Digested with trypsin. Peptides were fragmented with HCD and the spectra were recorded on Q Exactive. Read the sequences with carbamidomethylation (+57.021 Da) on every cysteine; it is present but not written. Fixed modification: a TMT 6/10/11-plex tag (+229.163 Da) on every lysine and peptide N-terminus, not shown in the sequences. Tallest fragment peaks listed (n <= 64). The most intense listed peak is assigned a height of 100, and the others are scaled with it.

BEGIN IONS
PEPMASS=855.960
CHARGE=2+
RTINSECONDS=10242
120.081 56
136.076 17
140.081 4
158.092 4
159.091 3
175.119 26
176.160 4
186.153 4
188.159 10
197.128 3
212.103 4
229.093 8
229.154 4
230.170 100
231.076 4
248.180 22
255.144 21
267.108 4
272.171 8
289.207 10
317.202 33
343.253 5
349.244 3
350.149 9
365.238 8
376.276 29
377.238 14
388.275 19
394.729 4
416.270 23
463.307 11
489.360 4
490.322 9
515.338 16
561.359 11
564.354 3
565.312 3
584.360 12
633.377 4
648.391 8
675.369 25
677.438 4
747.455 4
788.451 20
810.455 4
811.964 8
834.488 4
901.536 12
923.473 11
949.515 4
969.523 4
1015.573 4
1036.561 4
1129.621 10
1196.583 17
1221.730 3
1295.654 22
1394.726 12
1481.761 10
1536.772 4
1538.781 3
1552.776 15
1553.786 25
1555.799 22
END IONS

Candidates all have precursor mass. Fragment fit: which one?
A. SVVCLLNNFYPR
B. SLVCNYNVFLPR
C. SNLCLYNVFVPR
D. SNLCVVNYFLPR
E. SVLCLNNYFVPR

Select A (SVVCLLNNFYPR). For the b and y ions, the match counts are 15 for A, 4 for B, 4 for C, 4 for D and 6 for E.

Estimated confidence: 99%
Fragment assignments:
* 120.081 = immonium F
* 136.076 = immonium Y
* 158.092 = y1-NH3
* 175.119 = y1
* 229.093 = int NN
* 230.170 = whole tag
* 255.144 = y2-NH3
* 272.171 = y2
* 289.207 = a1
* 317.202 = b1
* 388.275 = a2
* 416.270 = b2
* 515.338 = b3
* 675.369 = b4
* 788.451 = b5
* 901.536 = b6
* 923.473 = y7
* 1015.573 = b7
* 1036.561 = y8
* 1129.621 = b8
* 1196.583 = y9
* 1295.654 = y10
* 1394.726 = y11